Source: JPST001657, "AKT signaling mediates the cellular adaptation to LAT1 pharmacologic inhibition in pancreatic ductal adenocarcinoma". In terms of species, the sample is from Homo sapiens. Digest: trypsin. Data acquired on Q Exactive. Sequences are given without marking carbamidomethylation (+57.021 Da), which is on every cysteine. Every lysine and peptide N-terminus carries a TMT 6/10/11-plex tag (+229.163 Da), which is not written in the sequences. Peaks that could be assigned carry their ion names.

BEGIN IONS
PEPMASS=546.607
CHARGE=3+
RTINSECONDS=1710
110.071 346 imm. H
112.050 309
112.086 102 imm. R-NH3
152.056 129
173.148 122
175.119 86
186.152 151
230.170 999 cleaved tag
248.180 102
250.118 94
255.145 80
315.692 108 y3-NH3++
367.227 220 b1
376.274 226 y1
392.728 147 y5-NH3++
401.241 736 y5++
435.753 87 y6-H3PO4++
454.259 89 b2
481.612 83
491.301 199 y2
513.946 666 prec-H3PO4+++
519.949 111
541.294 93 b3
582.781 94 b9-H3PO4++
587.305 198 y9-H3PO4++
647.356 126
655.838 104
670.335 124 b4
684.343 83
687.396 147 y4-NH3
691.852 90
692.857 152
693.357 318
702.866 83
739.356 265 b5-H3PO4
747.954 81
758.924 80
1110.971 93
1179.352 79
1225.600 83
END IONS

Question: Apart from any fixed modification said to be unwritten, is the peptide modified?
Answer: Yes, phosphorylation on S5.

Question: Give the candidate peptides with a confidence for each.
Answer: HSSES[Phospho]PGRDK [near certain]

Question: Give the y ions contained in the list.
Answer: y1, y2 and y5.

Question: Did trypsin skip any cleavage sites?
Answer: The enzyme failed to cut after R8, giving a count of 1.

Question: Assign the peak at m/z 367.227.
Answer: The peak at m/z 367.227 comes from b1, that is, the first residue (H), charge 1+.